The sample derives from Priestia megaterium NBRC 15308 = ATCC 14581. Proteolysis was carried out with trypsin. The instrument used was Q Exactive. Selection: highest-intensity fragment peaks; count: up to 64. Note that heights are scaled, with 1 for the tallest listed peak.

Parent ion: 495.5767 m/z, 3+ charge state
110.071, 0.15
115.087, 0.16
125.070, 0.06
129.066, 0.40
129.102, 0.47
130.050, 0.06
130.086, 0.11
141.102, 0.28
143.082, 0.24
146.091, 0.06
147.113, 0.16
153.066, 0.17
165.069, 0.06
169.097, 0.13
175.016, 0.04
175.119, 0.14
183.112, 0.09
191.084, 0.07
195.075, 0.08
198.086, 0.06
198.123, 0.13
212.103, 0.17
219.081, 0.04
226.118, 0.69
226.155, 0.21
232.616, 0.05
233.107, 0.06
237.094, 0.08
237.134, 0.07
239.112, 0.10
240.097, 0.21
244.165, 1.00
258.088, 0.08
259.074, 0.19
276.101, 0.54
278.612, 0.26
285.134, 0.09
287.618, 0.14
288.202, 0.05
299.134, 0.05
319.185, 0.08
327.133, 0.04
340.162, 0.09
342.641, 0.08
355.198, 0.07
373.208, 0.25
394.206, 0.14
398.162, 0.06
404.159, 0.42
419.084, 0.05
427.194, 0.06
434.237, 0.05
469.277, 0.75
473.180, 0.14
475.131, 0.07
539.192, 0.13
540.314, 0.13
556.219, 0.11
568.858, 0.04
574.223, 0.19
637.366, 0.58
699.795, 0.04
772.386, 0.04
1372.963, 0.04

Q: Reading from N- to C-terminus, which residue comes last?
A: K, that is, lysine.

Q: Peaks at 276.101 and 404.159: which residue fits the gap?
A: Gap 128.058: glutamine (Q), residue mass 128.059.

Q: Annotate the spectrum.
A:
147.113  y1
244.165  y2
469.277  y4
540.314  y5
637.366  y6
319.185  y6²⁺
276.101  b2
404.159  b3
129.102  y1-H2O
130.086  y1-NH3
226.155  y2-H2O
355.198  y3-NH3
212.103  b2-CH4SO
258.088  b2-H2O
259.074  b2-NH3
340.162  b3-CH4SO
427.194  b4-CH4SO
473.180  b4-H2O
574.223  b5-H2O
141.102  internal-PA-CO
169.097  internal-PA
198.123  internal-QP-CO
226.118  internal-QP
394.206  internal-QPAP

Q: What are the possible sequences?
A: M(ox)QQSTQQPAPQPK
Probability correct: 0.99

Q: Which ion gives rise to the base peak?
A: Identity of m/z 244.165: y2 - the last 2 residues (PK), charge 1+.

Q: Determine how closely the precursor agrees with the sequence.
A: Calculated m/z: 495.5769; error: -0.4 ppm.

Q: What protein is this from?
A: Cell division protein FtsZ (ftsZ, A0A0B6AKV2), residues 335 to 347.